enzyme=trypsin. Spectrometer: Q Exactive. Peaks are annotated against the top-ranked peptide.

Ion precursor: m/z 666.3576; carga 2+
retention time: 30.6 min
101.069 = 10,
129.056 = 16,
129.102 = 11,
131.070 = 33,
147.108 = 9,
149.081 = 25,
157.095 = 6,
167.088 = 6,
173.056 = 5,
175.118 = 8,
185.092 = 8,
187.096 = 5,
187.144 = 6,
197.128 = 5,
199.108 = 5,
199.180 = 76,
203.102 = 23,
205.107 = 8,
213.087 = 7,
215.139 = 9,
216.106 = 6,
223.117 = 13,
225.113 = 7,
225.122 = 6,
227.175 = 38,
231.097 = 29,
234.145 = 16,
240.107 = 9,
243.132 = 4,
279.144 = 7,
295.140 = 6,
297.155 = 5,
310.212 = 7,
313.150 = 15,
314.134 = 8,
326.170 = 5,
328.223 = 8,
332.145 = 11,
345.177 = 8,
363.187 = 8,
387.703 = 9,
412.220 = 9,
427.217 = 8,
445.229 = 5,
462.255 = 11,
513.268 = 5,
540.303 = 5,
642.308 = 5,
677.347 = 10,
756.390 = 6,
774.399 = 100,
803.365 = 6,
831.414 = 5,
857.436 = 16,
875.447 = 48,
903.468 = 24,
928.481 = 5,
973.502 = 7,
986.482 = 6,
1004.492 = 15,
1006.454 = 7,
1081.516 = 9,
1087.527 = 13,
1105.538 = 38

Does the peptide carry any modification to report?
No modifications to list.

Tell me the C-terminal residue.
Lysine, i.e. K.

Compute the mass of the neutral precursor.
1330.701 Da; that is (m/z − 1.00728) times 2.

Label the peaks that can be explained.
y(2) at 234.15, y(3) at 363.19, y(4) at 462.26, y(6) at 677.35, y(7) at 774.40, y(7)++ at 387.70, y(8) at 875.45, y(9) at 1004.49, y(10) at 1105.54, b(2) at 227.18, b(3) at 328.22, y(1)-H2O at 129.10, y(3)-H2O at 345.18, y(4)-NH3 at 445.23, y(7)-H2O at 756.39, y(8)-H2O at 857.44, y(9)-H2O at 986.48, y(10)-H2O at 1087.53, b(3)-H2O at 310.21, b(5)-H2O at 540.30, a(2) at 199.18, internal-PS at 185.09, internal-LT-CO at 187.14, internal-LT-H2O at 197.13, internal-TP at 199.11, internal-TE-CO at 203.10, internal-TE-H2O at 213.09, internal-LT at 215.14, internal-TE at 231.10, internal-PSQ-H2O at 295.14, internal-PSQ at 313.15, internal-TET-H2O at 314.13, internal-TET at 332.15, internal-PSQV at 412.22

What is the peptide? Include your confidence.
LLTETPSQVESK
Confidence in the match: 99%
Other possibilities: none found

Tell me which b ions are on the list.
b2 and b3.